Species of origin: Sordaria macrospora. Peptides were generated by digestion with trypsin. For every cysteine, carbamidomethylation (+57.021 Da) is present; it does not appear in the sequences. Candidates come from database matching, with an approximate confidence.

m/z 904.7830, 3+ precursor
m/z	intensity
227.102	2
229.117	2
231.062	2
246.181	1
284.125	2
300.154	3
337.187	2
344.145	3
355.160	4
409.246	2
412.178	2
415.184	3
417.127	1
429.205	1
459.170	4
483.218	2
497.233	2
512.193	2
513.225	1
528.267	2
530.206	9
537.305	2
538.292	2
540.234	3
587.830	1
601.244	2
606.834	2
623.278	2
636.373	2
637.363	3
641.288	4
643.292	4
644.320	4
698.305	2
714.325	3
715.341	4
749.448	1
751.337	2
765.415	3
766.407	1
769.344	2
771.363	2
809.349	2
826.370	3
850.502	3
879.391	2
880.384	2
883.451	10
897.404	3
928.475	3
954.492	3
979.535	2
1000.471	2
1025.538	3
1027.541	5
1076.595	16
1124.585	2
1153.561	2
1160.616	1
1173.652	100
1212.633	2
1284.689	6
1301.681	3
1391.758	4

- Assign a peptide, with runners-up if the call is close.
  DDLDALAGQTGPEQQPPETLVQYVK (confidence 0.99)

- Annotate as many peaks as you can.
  int PE at 227.10; int DL at 229.12; b2 at 231.06; y2 at 246.18; int GPE at 284.13; int LDA at 300.15; b3 at 344.15; int PEQ at 355.16; y3 at 409.25; int DLDA at 415.18; b4 at 459.17; int PEQQ at 483.22; b5-H2O at 512.19; b5 at 530.21; y4 at 537.31; y5 at 636.37; b6 at 643.29; b7 at 714.33; y6 at 749.45; b8 at 771.36; y7 at 850.50; y8 at 979.54; b10 at 1000.47; y9 at 1076.60; y10 at 1173.65; y11-NH3 at 1284.69

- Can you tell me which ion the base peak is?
  The peak at m/z 1173.652 comes from y10, that is, the last 10 residues (PPETLVQYVK), charge 1+.

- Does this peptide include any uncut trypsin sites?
  Zero missed sites.

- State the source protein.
  Methyltransferase domain-containing protein (SMACR_06587, A0A8S9A1K3), residues 86 to 110.

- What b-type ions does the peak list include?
  b2, b3, b4, b5, b6, b7, b8 and b10.